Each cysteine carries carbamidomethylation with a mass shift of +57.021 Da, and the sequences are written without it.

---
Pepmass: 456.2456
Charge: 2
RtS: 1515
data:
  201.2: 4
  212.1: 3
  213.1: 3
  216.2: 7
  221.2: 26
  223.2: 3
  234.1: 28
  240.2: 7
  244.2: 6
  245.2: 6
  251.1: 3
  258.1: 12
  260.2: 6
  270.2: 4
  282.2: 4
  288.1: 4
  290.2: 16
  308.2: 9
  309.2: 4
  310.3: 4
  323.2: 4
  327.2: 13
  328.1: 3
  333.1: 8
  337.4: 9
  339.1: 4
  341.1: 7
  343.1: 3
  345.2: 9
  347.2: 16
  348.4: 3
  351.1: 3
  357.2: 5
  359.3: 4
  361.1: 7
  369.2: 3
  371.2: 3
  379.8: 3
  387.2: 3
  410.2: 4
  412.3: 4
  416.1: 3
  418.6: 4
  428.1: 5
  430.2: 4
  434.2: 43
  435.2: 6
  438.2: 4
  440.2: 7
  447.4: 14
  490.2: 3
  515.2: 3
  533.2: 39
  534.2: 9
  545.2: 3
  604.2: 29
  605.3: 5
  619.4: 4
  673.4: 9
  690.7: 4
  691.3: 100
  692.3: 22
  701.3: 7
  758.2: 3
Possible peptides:
- GYSAVSLSK, 99%
PTMs: none | Monoisotopic mass: 910.4760 Da | Precursor mass error: +0.7 ppm | Protein match: Stage II sporulation protein B (spoIIB, P37575) | Position in protein: 205-213 | Protein's organism: Bacillus subtilis | Observed mass: 910.477 Da | Residues whose order the peaks leave open: G1-Y2, S8-K9
Identified fragments: y2 +SK (234.1), y3 +L (347.2), y4 +S (434.2), y5 +V (533.2), y6 +A (604.2), y7 +S (691.3), b2 +GY (221.2), b3 +S (308.2), y5-18(2+) (258.1), y7-18 (673.4), y7-18(2+) (337.4), b3-18 (290.2), b4-18 (361.1), prec-18(2+) (447.4), y4 M+1 (435.2), y5 M+1 (534.2), y6 M+1 (605.3), y7 M+1 (692.3)

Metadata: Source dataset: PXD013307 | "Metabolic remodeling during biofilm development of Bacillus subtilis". The analysed material came from Bacillus subtilis subsp. subtilis NCIB 3610 = ATCC 6051 = DSM 10. Experimental condition: strain: NCIB 3610; material: pellicle biofilm cells; time: 32 h. Digestion: trypsin. Acquired with HCD fragmentation. Fragments were measured at unit resolution, so match them within 0.5 m/z.